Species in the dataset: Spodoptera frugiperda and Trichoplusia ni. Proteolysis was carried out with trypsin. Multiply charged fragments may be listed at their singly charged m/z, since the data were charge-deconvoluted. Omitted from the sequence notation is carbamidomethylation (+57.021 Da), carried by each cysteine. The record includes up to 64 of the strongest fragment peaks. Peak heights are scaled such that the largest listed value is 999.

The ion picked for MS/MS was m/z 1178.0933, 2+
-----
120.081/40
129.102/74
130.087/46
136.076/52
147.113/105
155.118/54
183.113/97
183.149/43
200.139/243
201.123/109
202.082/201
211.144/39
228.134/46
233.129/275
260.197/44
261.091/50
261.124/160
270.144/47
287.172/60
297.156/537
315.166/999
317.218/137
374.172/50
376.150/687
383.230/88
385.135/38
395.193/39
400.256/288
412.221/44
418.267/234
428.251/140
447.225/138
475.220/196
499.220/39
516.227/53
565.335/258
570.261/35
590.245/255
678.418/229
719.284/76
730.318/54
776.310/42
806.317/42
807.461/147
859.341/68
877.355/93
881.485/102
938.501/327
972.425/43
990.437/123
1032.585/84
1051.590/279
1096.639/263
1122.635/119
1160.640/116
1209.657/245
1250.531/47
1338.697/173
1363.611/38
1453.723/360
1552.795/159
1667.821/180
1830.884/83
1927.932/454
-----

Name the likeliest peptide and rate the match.
ISNLPYDVDESAIMELFTGLK
Probability correct: 0.99

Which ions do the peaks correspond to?
y1	147.113
y2	260.197
y3	317.218
y4	418.267
y5	565.335
y6	678.418
y7	807.461
y8	938.501
y9	1051.590
y11	1209.657
y12	1338.697
y13	1453.723
y14	1552.795
y15	1667.821
y16	1830.884
y17	1927.932
b2	201.123
b3	315.166
b4	428.251
y1-H2O	129.102
y1-NH3	130.087
y4-H2O	400.256
b2-H2O	183.113
b3-H2O	297.156
a3	287.172
int LP-CO	183.149
int NL-CO	200.139
int SN	202.082
int LP	211.144
int NL	228.134
int PY-CO	233.129
int ME	261.091
int PY	261.124
int IME	374.172
int PYD	376.150
int SNLP	412.221
int PYDV	475.220
int PYDVD	590.245
int PYDVDE	719.284
immonium F	120.081
immonium Y	136.076

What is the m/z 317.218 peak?
The ion y3 accounts for m/z 317.218: the last 3 residues (GLK), charge 1+.

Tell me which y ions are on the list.
y1, y2, y3, y4, y5, y6, y7, y8, y9, y11, y12, y13, y14, y15, y16 and y17.

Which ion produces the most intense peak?
m/z 315.166 is due to b3, that is, the first 3 residues (ISN), charge 1+.

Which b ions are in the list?
b2, b3 and b4.